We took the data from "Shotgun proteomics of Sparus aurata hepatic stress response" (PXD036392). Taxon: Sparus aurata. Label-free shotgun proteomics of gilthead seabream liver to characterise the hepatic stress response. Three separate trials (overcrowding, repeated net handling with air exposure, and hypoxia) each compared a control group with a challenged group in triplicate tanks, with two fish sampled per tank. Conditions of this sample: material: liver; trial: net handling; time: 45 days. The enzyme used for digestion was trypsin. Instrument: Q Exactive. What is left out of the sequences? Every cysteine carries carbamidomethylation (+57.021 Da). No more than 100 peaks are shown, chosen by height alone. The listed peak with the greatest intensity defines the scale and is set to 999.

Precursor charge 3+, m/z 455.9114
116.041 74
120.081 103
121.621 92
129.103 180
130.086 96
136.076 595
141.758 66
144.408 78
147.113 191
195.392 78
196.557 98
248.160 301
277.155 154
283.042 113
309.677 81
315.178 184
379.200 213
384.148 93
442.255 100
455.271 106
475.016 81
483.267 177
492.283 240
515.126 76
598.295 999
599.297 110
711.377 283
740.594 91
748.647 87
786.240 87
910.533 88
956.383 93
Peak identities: 147.113 -> y1 | 248.160 -> y2 | 379.200 -> y3 | 492.283 -> y4 | 315.178 -> b3 | 483.267 -> b5 | 598.295 -> b6 | 711.377 -> b7 | 129.103 -> y1-H2O | 130.086 -> y1-NH3 | 455.271 -> a5 | 277.155 -> internal LY | 136.076 -> Imm-Y | 599.297 -> b6 iso1
Candidate peptides:
1. SRAPADLYLMTK - 0.99
PTMs: none | Molecular formula: C60H100N16O18S | Mass error: +0.1 ppm | Bond coverage: 8 of 11 | Source protein: Argininosuccinate synthase (ASS1, A0A671YR20) | Protein positions: 226-237 | Protein's organism: Sparus aurata | Precursor neutral mass: 1364.712 Da | Stretches of unproven order: S1-A3, P4-A5